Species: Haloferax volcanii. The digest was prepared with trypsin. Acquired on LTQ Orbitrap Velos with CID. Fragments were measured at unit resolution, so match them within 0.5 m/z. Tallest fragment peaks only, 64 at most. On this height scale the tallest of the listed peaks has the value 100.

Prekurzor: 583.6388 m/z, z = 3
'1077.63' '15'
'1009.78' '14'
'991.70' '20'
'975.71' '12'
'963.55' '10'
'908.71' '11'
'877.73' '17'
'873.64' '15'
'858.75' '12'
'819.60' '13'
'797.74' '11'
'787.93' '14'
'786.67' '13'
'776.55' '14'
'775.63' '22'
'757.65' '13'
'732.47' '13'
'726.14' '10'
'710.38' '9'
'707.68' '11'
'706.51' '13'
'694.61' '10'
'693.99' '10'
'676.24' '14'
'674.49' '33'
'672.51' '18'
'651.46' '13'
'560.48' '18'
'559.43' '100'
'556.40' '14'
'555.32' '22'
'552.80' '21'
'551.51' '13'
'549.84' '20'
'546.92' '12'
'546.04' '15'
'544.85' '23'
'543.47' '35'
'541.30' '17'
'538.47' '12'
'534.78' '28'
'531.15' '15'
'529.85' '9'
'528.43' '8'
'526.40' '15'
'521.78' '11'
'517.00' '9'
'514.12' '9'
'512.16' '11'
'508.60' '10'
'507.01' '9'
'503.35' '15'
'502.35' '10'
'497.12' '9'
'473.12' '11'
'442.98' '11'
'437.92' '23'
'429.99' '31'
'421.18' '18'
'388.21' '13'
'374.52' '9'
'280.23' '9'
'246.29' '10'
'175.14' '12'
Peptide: RSIGEMTTSNLGKQAR [99%]
Mods: none; Formula: C70H125N25O25S; Error: -3.1 ppm; Share of listed intensity explained: 34%; Bonds covered: 9 of 15; Protein: Winged helix-turn-helix transcriptional regulator (JK351_19885, A0A8T5CSR3); Position in protein: 29-44; Organism: Haloferax volcanii; Observed mass: 1747.895 Da; Residues whose order the peaks leave open: R1-E5, K13-Q14
Matched peaks: 175.14: y1, 246.29: y2, 502.35: y4, 559.43: y5, 672.51: y6, 786.67: y7, 873.64: y8, 538.47: y10(2+), 543.47: b5, 674.49: b6, 963.55: b9, 1077.63: b10, 429.99: b8-H2O(2+), 787.93: b15(2+) or y15-H2O(2+), 560.48: y5 13C